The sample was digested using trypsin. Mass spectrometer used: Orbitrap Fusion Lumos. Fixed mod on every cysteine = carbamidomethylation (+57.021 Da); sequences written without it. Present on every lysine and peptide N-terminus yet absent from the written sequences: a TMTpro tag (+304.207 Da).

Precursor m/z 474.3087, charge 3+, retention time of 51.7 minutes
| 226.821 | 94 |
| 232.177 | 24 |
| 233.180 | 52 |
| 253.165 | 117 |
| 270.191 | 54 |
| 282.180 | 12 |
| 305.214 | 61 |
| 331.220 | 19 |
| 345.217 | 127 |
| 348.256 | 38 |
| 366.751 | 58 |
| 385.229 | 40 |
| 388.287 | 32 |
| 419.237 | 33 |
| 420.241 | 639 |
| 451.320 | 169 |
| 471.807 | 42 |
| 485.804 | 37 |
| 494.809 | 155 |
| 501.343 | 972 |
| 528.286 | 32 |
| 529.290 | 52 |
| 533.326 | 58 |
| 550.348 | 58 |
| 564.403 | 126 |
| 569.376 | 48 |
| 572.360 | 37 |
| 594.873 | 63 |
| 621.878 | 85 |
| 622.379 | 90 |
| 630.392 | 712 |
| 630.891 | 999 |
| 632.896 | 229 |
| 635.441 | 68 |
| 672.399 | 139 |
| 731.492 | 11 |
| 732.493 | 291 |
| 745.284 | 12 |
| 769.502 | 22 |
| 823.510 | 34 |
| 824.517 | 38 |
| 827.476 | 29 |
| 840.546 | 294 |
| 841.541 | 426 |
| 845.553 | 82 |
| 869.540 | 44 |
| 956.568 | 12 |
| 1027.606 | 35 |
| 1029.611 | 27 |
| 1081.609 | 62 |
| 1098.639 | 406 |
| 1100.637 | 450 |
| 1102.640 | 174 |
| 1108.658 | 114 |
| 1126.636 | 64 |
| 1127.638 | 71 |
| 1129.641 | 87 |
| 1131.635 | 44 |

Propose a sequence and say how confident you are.
DLRPALK
Assignment confidence: 0.99
Also possible: none found

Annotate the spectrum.
y(6) 2+ 501.343
b(1) 420.241
y(4) 732.493
y(1) 451.320
b(3)-NH3 672.399
b(3) 2+ 345.217
y(2) 564.403
y(3) 635.441
cleaved tag 305.214
b(2) 533.326
y(4) 2+ 366.751
b(4)-NH3 2+ 385.229
b(6) 2+ 485.804
internal-PAL 282.180